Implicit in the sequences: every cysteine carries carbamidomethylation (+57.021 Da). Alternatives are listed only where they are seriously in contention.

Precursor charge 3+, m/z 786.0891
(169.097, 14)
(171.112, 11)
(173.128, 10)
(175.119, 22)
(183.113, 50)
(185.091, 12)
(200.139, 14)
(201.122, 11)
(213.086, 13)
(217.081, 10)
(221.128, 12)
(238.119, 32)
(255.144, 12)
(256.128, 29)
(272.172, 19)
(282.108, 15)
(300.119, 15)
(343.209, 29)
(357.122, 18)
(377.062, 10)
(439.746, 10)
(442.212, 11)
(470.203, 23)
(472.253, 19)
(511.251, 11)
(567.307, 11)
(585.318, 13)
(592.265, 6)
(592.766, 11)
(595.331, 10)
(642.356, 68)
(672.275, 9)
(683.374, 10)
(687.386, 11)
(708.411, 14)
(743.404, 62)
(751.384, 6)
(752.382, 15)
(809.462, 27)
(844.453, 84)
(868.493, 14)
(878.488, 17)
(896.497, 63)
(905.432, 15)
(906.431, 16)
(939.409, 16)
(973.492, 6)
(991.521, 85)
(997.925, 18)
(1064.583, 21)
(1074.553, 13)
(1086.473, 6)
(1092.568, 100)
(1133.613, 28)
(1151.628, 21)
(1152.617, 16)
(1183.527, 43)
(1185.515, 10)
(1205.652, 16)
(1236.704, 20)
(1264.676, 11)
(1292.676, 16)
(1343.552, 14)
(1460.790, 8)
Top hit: GLRGPNLTSPASITFTTGLEAPR
Assignment confidence: confident
Not ruled out: nothing close
Modified residues: none
Theoretical neutral mass: 2355.2547 Da
Matched intensity: 68%
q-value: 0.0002
From protein: Tenascin-X (TNXB, P22105)
Protein positions: 3915-3937
Neutral mass: 2355.245 Da
Order not fixed by the main ion series: G1-L2, R3-N6, P10-A11, G18-L19
Ions assigned: 169.097 (int PA), 171.112 (b2), 173.128 (int SI-CO), 175.119 (y1), 183.113 (int SI-H2O), 185.091 (int SP), 201.122 (int SI), 238.119 (int SPA-H2O), 255.144 (y2-NH3), 256.128 (int SPA), 272.172 (y2), 343.209 (y3), 439.746 (b9-H2O 2+), 472.253 (y4), 567.307 (b12-H2O 2+), 595.331 (b6), 642.356 (y6), 683.374 (b14 2+), 708.411 (b7), 743.404 (y7), 809.462 (b8), 844.453 (y8), 868.493 (a9), 878.488 (b9-H2O), 896.497 (b9), 991.521 (y9), 1064.583 (b11), 1074.553 (y10-H2O), 1092.568 (y10), 1133.613 (b12-H2O), 1205.652 (y11), 1292.676 (y12)

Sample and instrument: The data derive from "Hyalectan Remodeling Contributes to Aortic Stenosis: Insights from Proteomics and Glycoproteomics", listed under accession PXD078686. This sample is of Homo sapiens origin. Human aortic valve leaflets from heart transplant donors (controls) and from patients with calcific aortic valve disease, the latter split into noncalcified and calcified regions, were profiled by extracellular matrix proteomics to study hyalectan remodelling. This dataset holds the guanidine hydrochloride (core matrisome) extracts. Protease for the digest: trypsin. The measurements used Q Exactive HF as the mass spectrometer and HCD for fragmentation.